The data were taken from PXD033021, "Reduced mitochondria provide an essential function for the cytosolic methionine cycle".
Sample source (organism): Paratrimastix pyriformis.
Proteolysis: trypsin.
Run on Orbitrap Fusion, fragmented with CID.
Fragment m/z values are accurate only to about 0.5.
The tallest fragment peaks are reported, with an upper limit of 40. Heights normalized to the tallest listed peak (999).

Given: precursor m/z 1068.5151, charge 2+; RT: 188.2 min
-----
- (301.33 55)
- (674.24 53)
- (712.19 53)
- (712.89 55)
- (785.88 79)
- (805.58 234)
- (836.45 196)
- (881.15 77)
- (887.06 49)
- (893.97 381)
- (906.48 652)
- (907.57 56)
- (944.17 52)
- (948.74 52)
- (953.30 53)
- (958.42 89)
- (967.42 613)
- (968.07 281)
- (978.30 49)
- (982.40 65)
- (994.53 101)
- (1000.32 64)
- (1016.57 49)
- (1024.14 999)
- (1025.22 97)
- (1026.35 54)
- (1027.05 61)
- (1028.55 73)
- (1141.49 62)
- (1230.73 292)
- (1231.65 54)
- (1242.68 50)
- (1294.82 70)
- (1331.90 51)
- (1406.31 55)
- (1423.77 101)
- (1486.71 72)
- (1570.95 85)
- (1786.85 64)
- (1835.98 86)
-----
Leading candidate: [TMT6plex]-APFEMTPYQEFTDFLA (prob. 0.99)
Formula: C98[13C]4H143N18[15N]O29S
Calculated mass: 2135.0124 Da
Share of listed intensity explained: 31%
Bond coverage: 7 of 15
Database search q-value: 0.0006
Protein: Small ribosomal subunit protein uS5 (PAPYR_3438, A0ABQ9YN29)
Location: 250-265
Organism: Paratrimastix pyriformis
Measured neutral mass: 2135.016 Da
Peptide ends: one end was not made by the enzyme
Residues whose order the peaks leave open: P2-M5, P7-Q9, T12-D13, F14-A16
Ion assignments: y10 1230.73; y11 1331.90; y15 1835.98; b1 301.33; b5 805.58; b6 906.48; b9 1294.82; b10 1423.77; b11 1570.95; b13 1786.85; b6 M+1 907.57; y10 M+1 1231.65